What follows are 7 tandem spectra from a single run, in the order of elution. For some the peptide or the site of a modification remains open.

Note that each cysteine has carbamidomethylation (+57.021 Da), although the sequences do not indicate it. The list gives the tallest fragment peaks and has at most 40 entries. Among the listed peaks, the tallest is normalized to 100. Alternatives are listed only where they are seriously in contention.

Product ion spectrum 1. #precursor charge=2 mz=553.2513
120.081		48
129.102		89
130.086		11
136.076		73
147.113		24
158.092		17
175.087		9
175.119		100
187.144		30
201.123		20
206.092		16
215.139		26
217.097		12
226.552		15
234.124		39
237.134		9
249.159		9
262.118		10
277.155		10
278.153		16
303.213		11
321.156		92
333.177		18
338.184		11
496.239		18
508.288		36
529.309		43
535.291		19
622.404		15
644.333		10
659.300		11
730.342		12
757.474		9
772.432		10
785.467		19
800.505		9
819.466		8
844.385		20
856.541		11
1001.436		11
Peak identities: y1+ +K at 147.113; y3+ +GE at 333.177; y4+ +Y at 496.239; y5+ +Y at 659.300; y6+ +A at 730.342; y7+ +N at 844.385; b2+ +NF at 262.118; y1-H2O+ at 129.102; y1-NH3+ at 130.086; a2+ at 234.124; imm. F at 120.081; imm. Y at 136.076
First choice: NFNAYYGEK
Conf.: 99%
Other contenders: -

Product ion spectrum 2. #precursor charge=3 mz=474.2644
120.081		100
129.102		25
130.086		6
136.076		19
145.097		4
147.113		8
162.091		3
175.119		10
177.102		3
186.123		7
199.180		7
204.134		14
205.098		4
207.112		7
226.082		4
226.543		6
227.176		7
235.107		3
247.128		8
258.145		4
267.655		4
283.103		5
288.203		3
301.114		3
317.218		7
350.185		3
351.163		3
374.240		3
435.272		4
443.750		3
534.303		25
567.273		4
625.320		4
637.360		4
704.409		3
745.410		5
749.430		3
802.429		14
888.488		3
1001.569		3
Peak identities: y1+ +K at 147.113; y2+ +G at 204.134; y3+ +I at 317.218; y9+ at 1001.569; y12++ +SGK at 637.360; b2+ +FS at 235.107; y1-H2O+ at 129.102; y1-NH3+ at 130.086; y2-H2O+ at 186.123; a2+ at 207.112; imm. F at 120.081
First choice: FSGKLDQTQVIGK
Conf.: 99%
Other contenders: -

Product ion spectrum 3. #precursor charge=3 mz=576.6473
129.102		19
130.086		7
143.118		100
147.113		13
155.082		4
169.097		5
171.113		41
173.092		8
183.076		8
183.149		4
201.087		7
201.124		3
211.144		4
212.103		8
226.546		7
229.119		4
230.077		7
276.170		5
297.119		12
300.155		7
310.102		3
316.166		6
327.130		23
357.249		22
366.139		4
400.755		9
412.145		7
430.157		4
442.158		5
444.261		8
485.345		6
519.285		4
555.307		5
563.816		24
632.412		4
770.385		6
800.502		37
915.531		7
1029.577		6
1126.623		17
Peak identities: b2+ +EA at 201.087; y5-NH3++ at 300.155; b2-H2O+ at 183.076; a2+ at 173.092
First choice: EALKDLQNLSEKPSR
Conf.: 60%
Other contenders: -
Likely also present: AVEANDPNDPAFKPIK, charge 3, m/z 575.96; its peaks: y1+ at 147.113; b2+ at 171.113; y3+ at 357.249; y4+ at 485.345; y5+ at 632.412; y7+ at 800.502; y8+ at 915.531; y9+ at 1029.577; y10+ at 1126.623

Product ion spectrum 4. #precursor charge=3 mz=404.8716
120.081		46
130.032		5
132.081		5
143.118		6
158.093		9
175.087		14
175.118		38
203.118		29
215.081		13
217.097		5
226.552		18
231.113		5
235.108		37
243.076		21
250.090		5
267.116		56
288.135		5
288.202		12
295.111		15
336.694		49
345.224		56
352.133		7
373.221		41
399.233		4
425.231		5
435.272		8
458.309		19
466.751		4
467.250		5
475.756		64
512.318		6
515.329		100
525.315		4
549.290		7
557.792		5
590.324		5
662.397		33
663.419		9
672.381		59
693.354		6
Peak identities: y1+ +R at 175.118; y2+ +L at 288.202; y3+ +F at 435.272; y5+ +EE at 693.354; y6++ +R at 425.231; y7++ +T at 475.756; y8++ +F at 549.290; y1-NH3+ at 158.093; y7-H2O++ at 466.751; a2+ at 235.108; imm. F at 120.081
First choice: DFTREEFLR
Conf.: 99%
Other contenders: -
Likely also present: M[+15.9949]FGIGIR, charge 2, m/z 405.22; its peaks: b2+ at 295.111; y3+ at 345.224; b3+ at 352.133; y4+ at 458.309; y5+ at 515.329; y6+ at 662.397

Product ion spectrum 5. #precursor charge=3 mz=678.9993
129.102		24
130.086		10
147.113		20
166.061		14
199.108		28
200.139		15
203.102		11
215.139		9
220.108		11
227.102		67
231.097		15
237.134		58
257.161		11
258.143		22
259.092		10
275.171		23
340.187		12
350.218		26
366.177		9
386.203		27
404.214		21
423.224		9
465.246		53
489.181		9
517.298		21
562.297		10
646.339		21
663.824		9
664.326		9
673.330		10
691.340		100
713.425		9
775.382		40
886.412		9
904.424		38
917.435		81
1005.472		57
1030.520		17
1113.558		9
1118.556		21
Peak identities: y1+ +K at 147.113; y2+ +Q at 275.171; y3+ +E at 404.214; y4+ +I at 517.298; y5+ +E at 646.339; y6+ +E at 775.382; y7+ +E at 904.424; y8+ +T at 1005.472; y9+ +L at 1118.556; b2+ +VH at 237.134; b3+ +I at 350.218; b4+ +D at 465.246; b5+ +P at 562.297; b6+ +E at 691.340; b8+ +PE at 917.435; b9+ +L at 1030.520; y1-H2O+ at 129.102; y1-NH3+ at 130.086; y2-H2O+ at 257.161; y2-NH3+ at 258.143; y3-H2O+ at 386.203; y7-H2O+ at 886.412; y11-H2O++ at 663.824; b10-H2O+ at 1113.558; p-NH3+++ at 673.330; internal PE-CO at 199.108; internal TE-CO at 203.102; internal LT at 215.139; internal PE at 227.102; internal TE at 231.097; internal EE at 259.092; internal PEL at 340.187; internal HID at 366.177; internal TEEE at 489.181; y11-H2O++ 13C at 664.326
First choice: VHIDPEPELTEEEIEQK
Conf.: 99%
Other contenders: -

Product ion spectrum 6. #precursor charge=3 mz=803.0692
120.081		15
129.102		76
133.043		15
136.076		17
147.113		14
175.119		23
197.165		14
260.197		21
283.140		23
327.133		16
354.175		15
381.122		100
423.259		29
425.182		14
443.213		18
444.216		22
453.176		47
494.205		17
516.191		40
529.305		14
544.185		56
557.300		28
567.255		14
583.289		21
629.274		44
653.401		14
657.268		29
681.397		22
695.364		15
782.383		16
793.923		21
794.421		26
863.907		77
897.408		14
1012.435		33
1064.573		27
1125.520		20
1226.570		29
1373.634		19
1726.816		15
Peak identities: y1+ +R at 175.119; y5+ at 567.255; y7+ +SK at 782.383; y8+ +D at 897.408; y9+ +D at 1012.435; y10+ +I at 1125.520; y11+ +T at 1226.570; y12+ +F at 1373.634; y16+ at 1726.816; y16++ at 863.907; b5+ at 681.397; a5+ at 653.401; internal PGQ at 283.140; internal PGQA at 354.175; imm. F at 120.081; imm. Y at 136.076
First choice: KIYYIPGQAFTIDDSKSSSMR
Conf.: 90%
Other contenders: -

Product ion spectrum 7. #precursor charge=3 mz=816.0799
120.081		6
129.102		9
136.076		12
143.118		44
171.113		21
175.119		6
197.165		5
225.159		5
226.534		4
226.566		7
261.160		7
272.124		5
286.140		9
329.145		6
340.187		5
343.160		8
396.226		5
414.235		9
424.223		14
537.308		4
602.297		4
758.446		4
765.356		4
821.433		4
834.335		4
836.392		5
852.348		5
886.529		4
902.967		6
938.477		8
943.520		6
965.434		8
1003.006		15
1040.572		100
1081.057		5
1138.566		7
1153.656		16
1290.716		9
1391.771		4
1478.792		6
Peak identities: y1+ +R at 175.119; y6+ at 758.446; y8+ +GQ at 943.520; y9+ +P at 1040.572; y10+ +L at 1153.656; y11+ +H at 1290.716; y12+ +T at 1391.771; y13+ +S at 1478.792; y14++ +Y at 821.433; y15++ +Y at 902.967; y16++ +A at 938.477; y17++ +E at 1003.006; y19++ +GV at 1081.057; y20++ +D at 1138.566; b2+ +GL at 171.113; b3+ +D at 286.140; b4+ +G at 343.160; b5-H2O+ at 424.223; b16-NH3++ at 836.392; a2+ at 143.118; internal DGV at 272.124; internal LPGQ at 396.226; imm. Y at 136.076
First choice: GLDGVEAYYSTHLPGQVEELLR
Conf.: 99%
Other contenders: -

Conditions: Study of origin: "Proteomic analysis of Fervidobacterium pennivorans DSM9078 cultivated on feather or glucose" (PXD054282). The sample analysed here came from Fervidobacterium pennivorans DSM 9078. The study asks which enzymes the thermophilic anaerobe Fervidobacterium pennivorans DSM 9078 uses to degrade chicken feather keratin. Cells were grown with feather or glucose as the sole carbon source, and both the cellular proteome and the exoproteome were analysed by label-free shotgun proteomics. Proteins were extracted by bead-beating, briefly run into SDS-PAGE as a single band, alkylated and digested with trypsin. Peptides were analysed on an Orbitrap Exploris 480 in data-dependent mode and quantified by spectral counting. Experimental condition: strain: DSM 9078; genome: CP003260. Proteolysis: trypsin. Acquired on Orbitrap Exploris 480.